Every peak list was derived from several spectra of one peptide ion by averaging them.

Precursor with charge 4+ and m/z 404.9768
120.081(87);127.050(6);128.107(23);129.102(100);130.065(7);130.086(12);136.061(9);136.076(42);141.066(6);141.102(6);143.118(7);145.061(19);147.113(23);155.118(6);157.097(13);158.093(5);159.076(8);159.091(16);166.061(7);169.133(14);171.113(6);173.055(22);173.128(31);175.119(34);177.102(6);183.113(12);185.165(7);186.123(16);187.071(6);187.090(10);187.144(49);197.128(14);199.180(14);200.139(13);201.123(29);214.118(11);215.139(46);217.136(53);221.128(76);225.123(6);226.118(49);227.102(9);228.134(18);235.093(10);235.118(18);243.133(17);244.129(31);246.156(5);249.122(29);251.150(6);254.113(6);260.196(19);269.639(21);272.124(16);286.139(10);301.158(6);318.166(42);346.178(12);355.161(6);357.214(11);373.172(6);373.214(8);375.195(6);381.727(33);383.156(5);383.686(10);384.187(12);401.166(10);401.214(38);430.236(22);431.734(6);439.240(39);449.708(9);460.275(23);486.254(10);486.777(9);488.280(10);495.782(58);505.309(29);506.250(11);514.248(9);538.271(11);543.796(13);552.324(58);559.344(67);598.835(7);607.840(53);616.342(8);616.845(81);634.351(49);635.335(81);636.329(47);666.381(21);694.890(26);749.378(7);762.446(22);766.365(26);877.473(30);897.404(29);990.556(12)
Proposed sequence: LN[Deamidated]GVELLDKETTRK
Match confidence: 99%
Calculated mass: 1615.8781 Da
Bonds covered: 10 of 13
From protein: LPS-assembly lipoprotein LptE (lptE, P0ADC1)
Protein positions: 57-70
Species: Escherichia coli
Peak labels: y1 at 147.113; y4 at 505.309; y5 at 634.351; y6 at 762.446; y6²⁺ at 381.727; y7 at 877.473; y7²⁺ at 439.240; y8 at 990.556; y8²⁺ at 495.782; y9²⁺ at 552.324; y10²⁺ at 616.845; y11²⁺ at 666.381; y12²⁺ at 694.890; b3 at 286.139; b5 at 514.248; y1-H2O at 129.102; y1-NH3 at 130.086; y4-NH3 at 488.280; y5-H2O at 616.342; y6-NH3²⁺ at 373.214; y7-H2O²⁺ at 430.236; y8-H2O²⁺ at 486.777; y10-H2O²⁺ at 607.840; a2 at 201.123; a5 at 486.254; N[Deamidated]GV internal at 272.124; DKE-H2O internal at 355.161; LDK internal at 357.214; DKE internal at 373.172; N[Deamidated]GVE internal at 401.166

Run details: Sample from Escherichia coli. Ions fragmented via HCD.